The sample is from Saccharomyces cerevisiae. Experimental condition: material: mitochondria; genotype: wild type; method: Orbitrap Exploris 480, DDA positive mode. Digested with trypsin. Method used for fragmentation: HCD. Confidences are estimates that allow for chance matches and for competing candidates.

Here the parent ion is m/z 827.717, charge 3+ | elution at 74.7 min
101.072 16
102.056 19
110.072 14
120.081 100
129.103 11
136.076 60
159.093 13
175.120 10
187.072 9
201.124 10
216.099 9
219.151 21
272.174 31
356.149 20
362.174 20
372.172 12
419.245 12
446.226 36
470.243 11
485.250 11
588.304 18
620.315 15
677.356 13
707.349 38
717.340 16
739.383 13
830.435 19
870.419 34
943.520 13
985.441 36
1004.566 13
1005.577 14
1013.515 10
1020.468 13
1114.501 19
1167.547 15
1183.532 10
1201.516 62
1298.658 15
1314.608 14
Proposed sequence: VFDIENSSQFLSEDYSNSFPR (confidence 99%)
PTMs: none
Calculated monoisotopic mass: 2480.1132 Da
Explained intensity: 67%
Bonds covered: 12 of 20
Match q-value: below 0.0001
Organism: Saccharomyces cerevisiae
Matched peaks: 175.120 is y1; 272.174 is y2; 419.245 is y3; 620.315 is y5; 707.349 is y6; 870.419 is y7; 985.441 is y8; 1114.501 is y9; 1201.516 is y10; 1314.608 is y11; 362.174 is b3; 1020.468 is b9; 1167.547 is b10; 1183.532 is y10-H2O; 219.151 is a2; 201.124 is int. LS; 216.099 is int. SQ; 101.072 is imm(Q); 102.056 is imm(E); 120.081 is imm(F); 136.076 is imm(Y)